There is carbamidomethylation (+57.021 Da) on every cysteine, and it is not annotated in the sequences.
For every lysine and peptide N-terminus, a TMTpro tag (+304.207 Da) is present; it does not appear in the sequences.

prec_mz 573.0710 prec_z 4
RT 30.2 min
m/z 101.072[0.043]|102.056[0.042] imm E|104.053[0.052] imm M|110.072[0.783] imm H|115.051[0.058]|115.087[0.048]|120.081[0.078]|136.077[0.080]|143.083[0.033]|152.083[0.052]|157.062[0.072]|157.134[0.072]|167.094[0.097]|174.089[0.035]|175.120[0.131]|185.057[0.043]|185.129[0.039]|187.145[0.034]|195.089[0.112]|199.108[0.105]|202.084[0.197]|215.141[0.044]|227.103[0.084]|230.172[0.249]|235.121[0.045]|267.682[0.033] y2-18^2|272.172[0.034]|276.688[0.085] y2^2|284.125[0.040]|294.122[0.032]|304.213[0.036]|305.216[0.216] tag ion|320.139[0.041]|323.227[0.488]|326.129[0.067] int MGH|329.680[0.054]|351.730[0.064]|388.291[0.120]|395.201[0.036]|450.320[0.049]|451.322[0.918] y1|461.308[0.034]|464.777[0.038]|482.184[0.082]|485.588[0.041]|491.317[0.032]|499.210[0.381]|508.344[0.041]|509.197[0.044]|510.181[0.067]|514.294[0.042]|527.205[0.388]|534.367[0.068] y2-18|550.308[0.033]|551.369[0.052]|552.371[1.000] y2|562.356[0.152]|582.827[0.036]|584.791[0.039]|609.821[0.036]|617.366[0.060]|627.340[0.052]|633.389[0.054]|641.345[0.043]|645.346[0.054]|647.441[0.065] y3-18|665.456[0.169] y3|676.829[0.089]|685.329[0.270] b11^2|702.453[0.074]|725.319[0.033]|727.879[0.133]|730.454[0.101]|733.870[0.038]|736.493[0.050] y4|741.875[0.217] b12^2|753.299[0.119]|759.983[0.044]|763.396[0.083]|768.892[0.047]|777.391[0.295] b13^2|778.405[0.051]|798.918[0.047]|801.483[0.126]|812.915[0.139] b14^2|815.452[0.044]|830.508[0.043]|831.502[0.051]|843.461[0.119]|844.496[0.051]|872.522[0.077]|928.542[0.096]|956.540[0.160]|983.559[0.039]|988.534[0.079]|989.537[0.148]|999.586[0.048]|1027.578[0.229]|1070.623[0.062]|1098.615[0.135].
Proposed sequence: SNMGHPEPASGLAALTK
Confidence: very likely
Other candidates: none close
Modifications: only the fixed ones | Elemental formula: C87[13C]14H167N23[15N]4O30S | Monoisotopic mass: 2288.2444 Da | Precursor error: +4.6 ppm | Share of listed intensity explained: 39% | Cleavages seen: 6 of 16 | From protein: Fatty acid synthase (Fasn, P19096) | Organism: Mus musculus | Precursor neutral mass: 2288.255 Da | Stretches of unproven order: S1-G11

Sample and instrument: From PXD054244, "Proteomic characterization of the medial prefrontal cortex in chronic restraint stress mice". Sample from Mus musculus. Chronic restraint stress was used to model depression in mice, and proteins of the medial prefrontal cortex were compared between stressed and control mice by TMT-labelled quantitative proteomics. Differential proteins were analysed for functional enrichment, pointing to synaptic function, autophagy and Wnt2b/beta-catenin signalling. Sample conditions: material: medial prefrontal cortex. Proteins were subjected to digestion with trypsin. Measured on Orbitrap Fusion Lumos.